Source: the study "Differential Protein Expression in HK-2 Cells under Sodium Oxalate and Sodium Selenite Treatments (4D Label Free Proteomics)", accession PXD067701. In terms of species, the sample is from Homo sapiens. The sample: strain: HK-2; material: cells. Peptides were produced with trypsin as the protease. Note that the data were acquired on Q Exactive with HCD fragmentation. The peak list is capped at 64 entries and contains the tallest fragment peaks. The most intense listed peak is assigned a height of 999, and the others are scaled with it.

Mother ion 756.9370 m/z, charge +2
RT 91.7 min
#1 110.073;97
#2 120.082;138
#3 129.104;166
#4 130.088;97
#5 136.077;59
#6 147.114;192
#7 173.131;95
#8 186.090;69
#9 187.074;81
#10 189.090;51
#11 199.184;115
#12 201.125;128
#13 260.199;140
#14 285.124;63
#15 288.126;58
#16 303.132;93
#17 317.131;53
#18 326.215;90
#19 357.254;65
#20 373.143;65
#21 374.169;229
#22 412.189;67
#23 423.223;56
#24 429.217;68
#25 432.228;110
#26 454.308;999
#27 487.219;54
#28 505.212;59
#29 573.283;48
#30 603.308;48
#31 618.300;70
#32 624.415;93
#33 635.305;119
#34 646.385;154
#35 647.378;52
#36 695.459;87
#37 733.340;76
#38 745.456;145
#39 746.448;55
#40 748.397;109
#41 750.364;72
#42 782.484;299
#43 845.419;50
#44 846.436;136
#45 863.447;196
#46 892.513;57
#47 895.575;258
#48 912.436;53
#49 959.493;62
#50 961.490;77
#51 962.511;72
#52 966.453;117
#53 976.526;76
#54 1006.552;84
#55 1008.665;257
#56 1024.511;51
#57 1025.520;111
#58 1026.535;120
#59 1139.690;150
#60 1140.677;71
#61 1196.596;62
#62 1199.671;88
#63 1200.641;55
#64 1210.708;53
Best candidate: STNAMLISAGLPPLK (99%)
PTMs: none | Monoisotopic mass: 1511.8382 Da | Mass error: +14.1 ppm | Cleavages seen: 12 of 14 | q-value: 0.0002 | Taxon: Homo sapiens | Neutral mass: 1511.859 Da | Peptide ends: one end was not made by the enzyme | Order not fixed by the main ion series: S1-T2, G10-L11
What each peak is:
y4	454.308
y8	782.484
y9	895.575
y10	1008.665
b4	374.169
y1	147.114
y1-H2O	129.104
y11	1139.690
y2	260.199
internal IS	201.125
y1-NH3	130.088
internal IS-CO	173.131
b3	303.132
y6	624.415
y7	695.459
b6	618.300
internal NA	186.090
y3	357.254
b3-H2O	285.124
b5	505.212
y12	1210.708
internal NAM	317.131
b2	189.090